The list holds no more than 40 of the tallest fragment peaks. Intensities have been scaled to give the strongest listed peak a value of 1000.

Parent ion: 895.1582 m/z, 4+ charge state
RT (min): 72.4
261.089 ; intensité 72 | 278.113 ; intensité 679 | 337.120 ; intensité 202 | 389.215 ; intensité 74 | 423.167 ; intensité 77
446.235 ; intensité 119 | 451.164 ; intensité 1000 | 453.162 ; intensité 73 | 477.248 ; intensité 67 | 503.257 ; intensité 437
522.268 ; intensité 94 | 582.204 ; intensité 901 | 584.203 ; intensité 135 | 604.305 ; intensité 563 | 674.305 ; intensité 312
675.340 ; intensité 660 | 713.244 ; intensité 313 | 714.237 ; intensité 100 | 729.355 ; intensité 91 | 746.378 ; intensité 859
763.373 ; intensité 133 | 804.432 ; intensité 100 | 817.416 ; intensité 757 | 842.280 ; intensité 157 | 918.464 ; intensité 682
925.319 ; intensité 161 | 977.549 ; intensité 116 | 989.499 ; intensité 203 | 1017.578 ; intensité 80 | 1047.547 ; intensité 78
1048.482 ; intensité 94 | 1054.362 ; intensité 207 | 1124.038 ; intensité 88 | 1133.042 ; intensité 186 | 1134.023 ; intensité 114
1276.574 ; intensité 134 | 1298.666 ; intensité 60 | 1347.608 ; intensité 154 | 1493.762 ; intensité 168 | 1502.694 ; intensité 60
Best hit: [Acetyl]-MYNMMETELKPPGPQQASGGGGGGGNATAAATGGNQK [very likely]
Modified residues: acetylation on the N-terminus
Error: +0.1 ppm
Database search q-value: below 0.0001
Peak assignments:
mz,ion
261.089,int ME
278.113,int YN
337.120,b2
389.215,y3
423.167,a3
446.235,y4
451.164,b3
477.248,int PPGPQ
503.257,y5
582.204,b4
604.305,y6
675.340,y7
713.244,b5
729.355,y8-17
746.378,y8
817.416,y9
842.280,b6
918.464,y10
925.319,b7-18
989.499,y11
1054.362,b8-18
1124.038,y27-18^2
1133.042,y27^2
1502.694,y19

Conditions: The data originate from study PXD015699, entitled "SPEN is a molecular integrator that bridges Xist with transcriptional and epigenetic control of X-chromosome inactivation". The sample under study is from Mus musculus. Enzymatic digestion was performed using trypsin. Instrument and fragmentation method: Q Exactive HF-X, HCD.